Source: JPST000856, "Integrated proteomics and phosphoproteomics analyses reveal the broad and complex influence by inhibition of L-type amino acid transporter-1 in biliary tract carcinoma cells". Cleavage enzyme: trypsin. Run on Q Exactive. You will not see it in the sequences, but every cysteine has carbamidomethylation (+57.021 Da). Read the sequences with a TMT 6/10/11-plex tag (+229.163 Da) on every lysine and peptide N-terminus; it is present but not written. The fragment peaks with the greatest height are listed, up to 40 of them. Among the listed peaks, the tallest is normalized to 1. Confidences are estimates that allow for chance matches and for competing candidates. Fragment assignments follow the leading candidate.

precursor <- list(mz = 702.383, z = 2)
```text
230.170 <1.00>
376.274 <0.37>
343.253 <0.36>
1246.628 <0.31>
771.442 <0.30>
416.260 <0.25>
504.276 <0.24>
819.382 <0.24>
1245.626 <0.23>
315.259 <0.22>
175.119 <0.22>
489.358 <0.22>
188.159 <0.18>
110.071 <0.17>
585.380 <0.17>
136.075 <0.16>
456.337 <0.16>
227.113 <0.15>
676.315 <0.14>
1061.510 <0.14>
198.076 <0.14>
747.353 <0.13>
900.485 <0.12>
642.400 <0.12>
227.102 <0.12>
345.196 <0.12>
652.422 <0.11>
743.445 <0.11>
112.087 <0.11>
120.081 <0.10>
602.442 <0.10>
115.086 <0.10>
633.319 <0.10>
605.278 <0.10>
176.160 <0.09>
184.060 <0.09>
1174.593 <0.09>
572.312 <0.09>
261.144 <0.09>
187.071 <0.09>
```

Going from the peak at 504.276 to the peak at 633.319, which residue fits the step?
The observed gap, 129.043, agrees with the residue mass of glutamate (E), 129.043.

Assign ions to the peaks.
  261.144 y_2
  504.276 y_4
  633.319 y_5
  819.382 y_7
  1061.510 y_9
  343.253 b_1
  456.337 b_2
  585.380 b_3
  642.400 b_4
  771.442 b_5
  900.485 b_6
  572.312 b_8(2+)
  315.259 a_1
  743.445 a_5
  112.087 Imm-R-NH3
  230.170 cleaved tag

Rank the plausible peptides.
LLEGEESRLE (prob. 99%)

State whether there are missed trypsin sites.
1: after R8.

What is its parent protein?
Keratin, type II cytoskeletal 8 (KRT8, P05787), residues 394 to 403.

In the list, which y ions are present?
y2, y4, y5, y7 and y9.

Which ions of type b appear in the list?
b1, b2, b3, b4, b5, b6 and b8.